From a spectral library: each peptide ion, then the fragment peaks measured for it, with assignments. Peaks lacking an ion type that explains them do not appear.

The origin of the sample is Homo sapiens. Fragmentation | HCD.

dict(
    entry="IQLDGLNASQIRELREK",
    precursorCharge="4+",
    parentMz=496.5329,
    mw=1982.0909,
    ions=[
    (102.056, 33, "Imm-E"),
    (129.103, 48, "y1-H2O+"),
    (130.087, 29, "y1-NH3+"),
    (147.113, 48, "y1+"),
    (225.123, 14, "b2-NH3+"),
    (242.151, 29, "b2+"),
    (258.145, 16, "y2-H2O+"),
    (286.140, 20, "internal LDG"),
    (399.224, 9, "internal LDGL"),
    (414.197, 9, "internal QLDG"),
    (527.286, 21, "b5+"),
    (536.317, 16, "y8++"),
    (545.340, 10, "y4+"),
    (579.833, 57, "y9++"),
    (615.353, 62, "y10++"),
    (663.863, 43, "y11-NH3++"),
    (672.374, 100, "y11++"),
    (748.914, 17, "y13-NH3++"),
    (757.424, 17, "y13++"),
    (806.421, 10, "y14-NH3++"),
    (814.934, 19, "y14++")
]
)
Chance of being right: 99%

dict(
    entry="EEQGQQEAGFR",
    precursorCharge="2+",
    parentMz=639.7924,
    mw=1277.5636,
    ions=[
    (175.120, 24, "y1+"),
    (186.088, 8, "internal QG"),
    (231.098, 10, "a2+"),
    (241.083, 36, "b2-H2O+"),
    (259.091, 7, "b2+"),
    (314.146, 8, "internal QGQ"),
    (322.188, 5, "y2+"),
    (369.142, 39, "b3-H2O+"),
    (379.210, 55, "y3+"),
    (409.202, 6, "y7-H2O++"),
    (426.164, 9, "b4-H2O+"),
    (443.187, 9, "internal EQGQ"),
    (450.247, 52, "y4+"),
    (501.742, 31, "y9-H2O++"),
    (554.226, 10, "b5-H2O+"),
    (579.290, 54, "y5+"),
    (682.281, 5, "b6-H2O+"),
    (690.317, 8, "y6-NH3+"),
    (707.351, 64, "y6+"),
    (835.406, 15, "y7+"),
    (875.399, 16, "y8-NH3+"),
    (892.429, 100, "y8+"),
    (1020.483, 29, "y9+")
]
)
Chance of being right: 99%

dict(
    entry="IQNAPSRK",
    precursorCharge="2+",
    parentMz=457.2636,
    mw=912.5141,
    ions=[
    (101.071, 2, "Imm-Q"),
    (129.102, 25, "y1-H2O+"),
    (130.087, 2, "y1-NH3+"),
    (147.113, 6, "y1+"),
    (214.155, 5, "a2+"),
    (225.123, 20, "b2-NH3+"),
    (242.149, 40, "b2+"),
    (243.108, 7, "internal QN"),
    (244.153, 3, "y4++"),
    (341.193, 2, "internal PSR"),
    (356.191, 10, "b3+"),
    (390.247, 1, "y3+"),
    (391.717, 16, "y7-H2O++"),
    (392.210, 28, "y7-NH3++"),
    (400.721, 7, "y7++"),
    (470.271, 7, "y4-NH3+"),
    (487.298, 48, "y4+"),
    (558.336, 26, "y5+"),
    (655.352, 16, "y6-NH3+"),
    (672.378, 100, "y6+"),
    (783.406, 13, "y7-NH3+"),
    (800.438, 12, "y7+")
]
)
Chance of being right: 99%

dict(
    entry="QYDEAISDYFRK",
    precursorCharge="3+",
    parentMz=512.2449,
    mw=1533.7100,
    ions=[
    (101.072, 10, "a1+"),
    (102.056, 20, "Imm-E"),
    (120.081, 36, "Imm-F"),
    (129.103, 23, "y1-H2O+"),
    (130.087, 15, "y1-NH3+"),
    (136.076, 73, "Imm-Y"),
    (147.113, 30, "y1+"),
    (157.134, 15, "internal AI-CO"),
    (173.129, 7, "internal IS-CO"),
    (185.129, 7, "internal AI"),
    (201.087, 7, "internal EA"),
    (201.124, 18, "internal IS"),
    (203.066, 6, "internal SD"),
    (217.082, 14, "internal DE-CO"),
    (245.077, 40, "internal DE"),
    (264.135, 12, "a2+"),
    (274.121, 8, "b2-H2O+"),
    (275.102, 18, "b2-NH3+"),
    (279.098, 6, "internal YD"),
    (303.215, 5, "y2+"),
    (307.177, 25, "y4++"),
    (316.114, 31, "internal DEA"),
    (364.690, 6, "y5++"),
    (389.148, 9, "b3-H2O+"),
    (390.129, 11, "b3-NH3+"),
    (408.206, 38, "y6++"),
    (450.284, 20, "y3+"),
    (464.748, 15, "y7++"),
    (500.272, 16, "y8++"),
    (506.241, 14, "precursor-H2O+++"),
    (518.188, 19, "b4-H2O+"),
    (555.785, 14, "y9-H2O++"),
    (564.788, 9, "y9++"),
    (589.226, 50, "b5-H2O+"),
    (613.346, 36, "y4+"),
    (622.306, 14, "y10++"),
    (728.375, 25, "y5+"),
    (797.402, 7, "y6-H2O+"),
    (798.385, 8, "y6-NH3+"),
    (815.406, 100, "y6+"),
    (928.492, 15, "y7+")
]
)
Chance of being right: 99%

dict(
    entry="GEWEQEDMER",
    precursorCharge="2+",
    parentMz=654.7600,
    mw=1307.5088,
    ions=[
    (159.077, 12, "a2+"),
    (159.092, 100, "Imm-W"),
    (175.120, 15, "y1+"),
    (187.072, 12, "b2+"),
    (240.098, 3, "internal EQ-H2O"),
    (258.110, 1, "internal EQ"),
    (287.135, 2, "y2-NH3+"),
    (288.135, 8, "internal EW-CO"),
    (298.121, 4, "internal EW-H2O"),
    (304.162, 10, "y2+"),
    (316.131, 20, "internal EW"),
    (355.141, 6, "b3-H2O+"),
    (373.152, 14, "b3+"),
    (395.166, 4, "y6-H2O++"),
    (435.203, 25, "y3+"),
    (444.191, 4, "internal WEQ"),
    (474.200, 3, "a4+"),
    (502.194, 8, "b4+"),
    (550.232, 29, "y4+"),
    (553.219, 15, "y8-NH3++"),
    (561.732, 7, "y8++"),
    (645.760, 1, "precursor-H2O++"),
    (661.260, 6, "y5-H2O+"),
    (679.274, 46, "y5+"),
    (789.320, 11, "y6-H2O+"),
    (790.308, 21, "y6-NH3+"),
    (807.332, 80, "y6+"),
    (918.363, 18, "y7-H2O+"),
    (936.375, 68, "y7+"),
    (1105.438, 3, "y8-NH3+"),
    (1122.455, 26, "y8+")
]
)
Chance of being right: 90%